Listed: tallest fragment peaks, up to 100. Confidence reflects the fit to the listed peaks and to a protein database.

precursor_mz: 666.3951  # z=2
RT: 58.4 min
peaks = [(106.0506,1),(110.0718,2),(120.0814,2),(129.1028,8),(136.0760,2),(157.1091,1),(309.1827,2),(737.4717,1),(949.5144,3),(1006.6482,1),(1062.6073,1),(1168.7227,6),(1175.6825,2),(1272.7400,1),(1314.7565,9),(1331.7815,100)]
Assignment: RILPVSAIRSGY
Certainty: probable
Modified residues: none; Elemental formula: C60H102N18O16; Matched intensity: 77%; Bonds covered: 5 of 11; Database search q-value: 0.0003; Protein match: 1-phosphatidylinositol 4,5-bisphosphate phosphodiesterase beta-3 (PLCB3, Q01970); Residues: 809-820; Taxon: Homo sapiens; Measured neutral mass: 1330.776 Da
Marked peaks: 949.5144 y9, 1062.6073 y10, 1175.6825 y11, 737.4717 b7, 1006.6482 b9, 1331.7815 prec, 136.0760 immonium Y

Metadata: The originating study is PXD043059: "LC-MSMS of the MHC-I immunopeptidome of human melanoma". Material from Homo sapiens was analysed. Sample conditions: extract: MHC class I immunoprecipitated peptides. Enzyme: none (no digestion step). Data were collected on orbitrap.